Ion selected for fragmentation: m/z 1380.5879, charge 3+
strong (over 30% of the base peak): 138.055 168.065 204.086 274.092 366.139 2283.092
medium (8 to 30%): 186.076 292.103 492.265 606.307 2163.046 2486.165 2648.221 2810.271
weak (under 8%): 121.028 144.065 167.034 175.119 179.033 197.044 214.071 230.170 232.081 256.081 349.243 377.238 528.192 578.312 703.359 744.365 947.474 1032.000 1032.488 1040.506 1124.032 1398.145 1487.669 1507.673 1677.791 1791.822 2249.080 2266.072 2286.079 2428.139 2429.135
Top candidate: (tmt)-FDNPPFFQN(HexNAc4Hex5Fuc1NeuAc1)STFSFR - good, 90%
Mods: a TMT 6/10/11-plex tag on the N-terminus and an N-glycan of composition HexNAc4Hex5Fuc1NeuAc1 on N9; Molecular formula: C175[13C]4H264N27[15N]O83; Calculated mass: 4138.7403 Da; Precursor mass error: +0.4 ppm; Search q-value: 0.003; Source protein: L-dopachrome tautomerase (DCT, P40126); Organism: Homo sapiens; Residues the ladder does not order: P5-F6, F7-N9, S10-F14
Annotated peaks: 138.055 is HexNAc fragment; 144.065 is HexNAc fragment; 168.065 is HexNAc-2H2O; 175.119 is y1; 186.076 is HexNAc-H2O; 204.086 is HexNAc; 230.170 is tag ion; 274.092 is NeuAc-H2O; 292.103 is NeuAc; 349.243 is a1; 366.139 is HexHexNAc; 377.238 is b1; 492.265 is b2; 528.192 is Hex2HexNAc; 578.312 is a3; 606.307 is b3; 703.359 is b4; 744.365 is y6; 947.474 is b6; 1040.506 is Y0(2+); 2283.092 is Y1; 2429.135 is Y1+Fuc; 2486.165 is Y2; 2648.221 is Y3; 2810.271 is Y4

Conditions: The biological source of the sample is Homo sapiens. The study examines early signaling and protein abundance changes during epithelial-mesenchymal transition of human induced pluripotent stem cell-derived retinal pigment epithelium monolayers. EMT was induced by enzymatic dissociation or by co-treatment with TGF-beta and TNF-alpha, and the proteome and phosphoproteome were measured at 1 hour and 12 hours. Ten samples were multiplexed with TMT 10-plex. Recorded for this sample: strain: hiPSC-derived retinal pigment epithelium (from IMR-90 fibroblast iPSCs); material: cells. The proteins had been digested by trypsin. Note that the instrument was Q Exactive. Fragment peaks have been charge-reduced to 1+ wherever their charge could be determined.